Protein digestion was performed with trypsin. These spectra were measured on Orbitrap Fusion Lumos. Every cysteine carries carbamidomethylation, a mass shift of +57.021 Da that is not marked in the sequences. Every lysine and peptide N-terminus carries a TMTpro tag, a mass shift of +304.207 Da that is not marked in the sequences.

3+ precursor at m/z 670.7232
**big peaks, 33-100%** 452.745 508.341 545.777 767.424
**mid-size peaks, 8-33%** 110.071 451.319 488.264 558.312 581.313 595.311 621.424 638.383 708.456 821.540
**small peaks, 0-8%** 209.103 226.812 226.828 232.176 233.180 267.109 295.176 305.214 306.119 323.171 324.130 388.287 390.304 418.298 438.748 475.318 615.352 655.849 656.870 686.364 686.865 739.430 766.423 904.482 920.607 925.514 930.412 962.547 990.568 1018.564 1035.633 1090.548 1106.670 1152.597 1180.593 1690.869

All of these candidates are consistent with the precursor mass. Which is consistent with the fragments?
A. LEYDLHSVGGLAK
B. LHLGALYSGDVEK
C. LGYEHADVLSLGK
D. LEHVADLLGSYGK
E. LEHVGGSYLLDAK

C

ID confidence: 0.99
Matched peaks: 451.32 is y1 +K | 508.34 is y2 +G | 621.42 is y3 +L | 708.46 is y4 +S | 821.54 is y5 +L | 920.61 is y6 +V | 1035.63 is y7 +D | 1106.67 is y8 +A | 418.30 is b1 +L | 475.32 is b2 +G | 638.38 is b3 +Y | 767.42 is b4 +E | 904.48 is b5 +H | 452.75 is b5++ | 488.26 is b6++ +A | 1090.55 is b7 +D | 545.78 is b7++ | 595.31 is b8++ +V | 686.36 is b10-H2O++ | 390.30 is a1 | 739.43 is a4 | 209.10 is int(HA) | 267.11 is int(EH) | 324.13 is int(HAD) | 110.07 is imm(H) | 305.21 is intact tag | 686.87 is b10-H2O++ isotope